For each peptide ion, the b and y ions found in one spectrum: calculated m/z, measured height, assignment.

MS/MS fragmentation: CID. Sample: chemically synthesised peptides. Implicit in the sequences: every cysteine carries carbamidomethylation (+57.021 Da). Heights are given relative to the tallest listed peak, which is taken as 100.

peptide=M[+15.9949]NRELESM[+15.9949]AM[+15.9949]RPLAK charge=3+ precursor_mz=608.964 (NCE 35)
[
1) 518.768 / 57 "y9 2+"
2) 789.356 / 43 "b6"
3) 804.371 / 43 "b13 2+"
4) 839.889 / 100 "b14 2+"
]

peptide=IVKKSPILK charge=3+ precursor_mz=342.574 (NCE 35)
[
1) 147.113 / 7 "y1"
2) 213.160 / 16 "b2"
3) 235.178 / 41 "b4 2+"
4) 235.670 / 7 "y4 2+"
5) 260.197 / 15 "y2"
6) 278.694 / 34 "b5 2+"
7) 373.281 / 7 "y3"
8) 383.763 / 4 "b7 2+"
9) 407.281 / 99 "y7 2+"
10) 440.305 / 9 "b8 2+"
11) 456.816 / 100 "y8 2+"
12) 469.350 / 29 "b4"
13) 470.334 / 34 "y4"
14) 556.382 / 6 "b5"
15) 557.366 / 10 "y5"
16) 685.461 / 10 "y6"
]

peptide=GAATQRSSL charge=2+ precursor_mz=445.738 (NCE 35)
[
1) 129.066 / 3 "b2"
2) 132.102 / 7 "y1"
3) 200.103 / 18 "b3"
4) 219.134 / 14 "y2"
5) 295.666 / 2 "y5 2+"
6) 301.151 / 25 "b4"
7) 306.166 / 10 "y3"
8) 336.675 / 2 "b7 2+"
9) 346.190 / 22 "y6 2+"
10) 380.191 / 49 "b8 2+"
11) 381.709 / 100 "y7 2+"
12) 417.227 / 7 "y8 2+"
13) 429.209 / 23 "b5"
14) 462.267 / 26 "y4"
15) 585.310 / 22 "b6"
16) 590.326 / 53 "y5"
17) 672.342 / 33 "b7"
18) 691.373 / 50 "y6"
19) 759.374 / 26 "b8"
20) 762.410 / 25 "y7"
]

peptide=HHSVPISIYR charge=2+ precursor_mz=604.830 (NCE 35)
[
1) 275.125 / 47 "b2"
2) 326.195 / 4 "y5 2+"
3) 362.157 / 2 "b3"
4) 379.701 / 2 "b7 2+"
5) 461.226 / 6 "b4"
6) 536.301 / 98 "y9 2+"
7) 538.298 / 2 "y4"
8) 748.435 / 38 "y6"
9) 847.504 / 22 "y7"
10) 934.536 / 100 "y8"
11) 1034.542 / 2 "b9"
12) 1071.595 / 4 "y9"
]

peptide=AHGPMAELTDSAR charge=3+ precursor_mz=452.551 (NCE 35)
[
1) 175.119 / 4 "y1"
2) 209.103 / 14 "b2"
3) 246.156 / 6 "y2"
4) 247.613 / 1 "b5 2+"
5) 266.125 / 6 "b3"
6) 275.135 / 22 "y5 2+"
7) 283.131 / 2 "b6 2+"
8) 331.677 / 31 "y6 2+"
9) 333.188 / 47 "y3"
10) 347.652 / 20 "b7 2+"
11) 396.198 / 5 "y7 2+"
12) 404.195 / 99 "b8 2+"
13) 431.717 / 18 "y8 2+"
14) 448.215 / 20 "y4"
15) 494.218 / 7 "b5"
16) 512.232 / 29 "b10 2+"
17) 545.763 / 2 "y10 2+"
18) 549.263 / 100 "y5"
19) 555.748 / 12 "b11 2+"
20) 565.255 / 55 "b6"
21) 574.274 / 1 "y11 2+"
22) 591.266 / 4 "b12 2+"
23) 662.347 / 16 "y6"
24) 694.298 / 40 "b7"
25) 807.382 / 13 "b8"
]